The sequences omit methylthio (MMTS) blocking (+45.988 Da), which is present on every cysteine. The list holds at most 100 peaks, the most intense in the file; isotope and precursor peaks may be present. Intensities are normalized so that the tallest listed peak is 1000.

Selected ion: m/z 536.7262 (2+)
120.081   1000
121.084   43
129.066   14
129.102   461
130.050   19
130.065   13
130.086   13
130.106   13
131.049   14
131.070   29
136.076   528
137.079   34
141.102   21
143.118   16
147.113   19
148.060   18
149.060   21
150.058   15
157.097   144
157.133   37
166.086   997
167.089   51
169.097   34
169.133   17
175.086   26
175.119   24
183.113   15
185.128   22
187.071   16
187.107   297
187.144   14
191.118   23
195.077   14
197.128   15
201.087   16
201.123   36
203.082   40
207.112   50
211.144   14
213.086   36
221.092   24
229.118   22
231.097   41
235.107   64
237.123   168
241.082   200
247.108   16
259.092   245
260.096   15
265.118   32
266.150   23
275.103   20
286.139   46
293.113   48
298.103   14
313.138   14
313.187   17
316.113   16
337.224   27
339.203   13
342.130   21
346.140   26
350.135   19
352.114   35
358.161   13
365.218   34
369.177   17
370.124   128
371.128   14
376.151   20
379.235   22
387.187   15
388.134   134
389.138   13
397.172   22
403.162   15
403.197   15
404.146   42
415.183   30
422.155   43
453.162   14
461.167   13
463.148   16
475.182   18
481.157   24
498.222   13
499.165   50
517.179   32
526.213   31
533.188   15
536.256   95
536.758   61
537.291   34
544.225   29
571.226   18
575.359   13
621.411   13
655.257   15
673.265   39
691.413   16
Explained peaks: immonium F 120.08, immonium F 13C 121.08, a2 129.10, immonium Y 136.08, immonium Y 13C 137.08, b2 157.10, y1 166.09, y1 13C 167.09, internal VE-CO 201.12, internal YA-CO 207.11, internal VE 229.12, internal EE-CO 231.10, internal YA 235.11, y2 237.12, internal EE-H2O 241.08, internal EE 259.09, internal EE 13C 260.10, internal EY-CO 265.12, internal EY-H2O 275.10, b3 286.14, internal EY 293.11, internal VEE 358.16, internal EEE-H2O 370.12, internal EEE-H2O 13C 371.13, a4 387.19, internal EEE 388.13, internal EEE 13C 389.14, b4-H2O 397.17, internal EEY-H2O 404.15, b4 415.18, internal EEY 422.16, internal EEEE 517.18, b5-H2O 526.21, b5 544.23, b6-H2O 655.26, b6 673.27
Call: GVEEEEYAF
Probability correct: 99%
Mods: none | Formula: C48H65N9O19 | Calculated monoisotopic mass: 1071.4397 Da | Mass error: -1.7 ppm | Explained intensity: 74% | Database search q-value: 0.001 | Protein: Uncharacterized protein (AXG93_1712s1150, A0A176VYW6) | Protein positions: 1015-1023 | Residues whose order the peaks leave open: G1-V2

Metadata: The sample is from Marchantia polymorpha. Cleavage enzyme: trypsin. MS instrument: Orbitrap Exploris 480 | fragmentation: HCD.